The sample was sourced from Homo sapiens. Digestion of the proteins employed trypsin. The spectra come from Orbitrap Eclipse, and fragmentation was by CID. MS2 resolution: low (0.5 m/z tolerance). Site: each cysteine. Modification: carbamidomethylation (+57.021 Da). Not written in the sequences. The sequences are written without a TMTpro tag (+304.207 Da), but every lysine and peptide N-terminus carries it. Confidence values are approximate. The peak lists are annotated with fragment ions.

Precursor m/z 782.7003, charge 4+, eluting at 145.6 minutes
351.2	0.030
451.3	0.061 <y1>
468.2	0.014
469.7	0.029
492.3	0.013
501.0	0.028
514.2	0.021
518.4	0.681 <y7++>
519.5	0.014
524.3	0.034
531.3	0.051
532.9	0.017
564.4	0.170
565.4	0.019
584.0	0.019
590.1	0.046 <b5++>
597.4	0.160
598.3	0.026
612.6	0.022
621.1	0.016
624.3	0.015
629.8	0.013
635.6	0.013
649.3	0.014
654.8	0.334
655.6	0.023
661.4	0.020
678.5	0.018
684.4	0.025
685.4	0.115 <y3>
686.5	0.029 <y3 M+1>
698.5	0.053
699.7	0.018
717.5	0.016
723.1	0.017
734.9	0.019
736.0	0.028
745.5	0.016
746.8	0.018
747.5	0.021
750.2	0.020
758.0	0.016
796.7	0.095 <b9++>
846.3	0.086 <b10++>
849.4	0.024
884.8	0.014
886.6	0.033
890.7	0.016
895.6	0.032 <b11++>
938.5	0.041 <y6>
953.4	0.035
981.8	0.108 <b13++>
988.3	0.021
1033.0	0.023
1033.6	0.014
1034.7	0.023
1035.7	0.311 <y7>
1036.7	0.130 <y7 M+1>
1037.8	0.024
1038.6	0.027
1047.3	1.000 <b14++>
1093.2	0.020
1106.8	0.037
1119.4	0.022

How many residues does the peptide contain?
The peptide is 21 residues long.

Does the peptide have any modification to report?
No.

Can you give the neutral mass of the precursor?
3126.772 Da, which is the difference m/z − 1.00728 multiplied by 4.

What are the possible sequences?
KITINPGCVVVDGMPPGVSFK (0.99)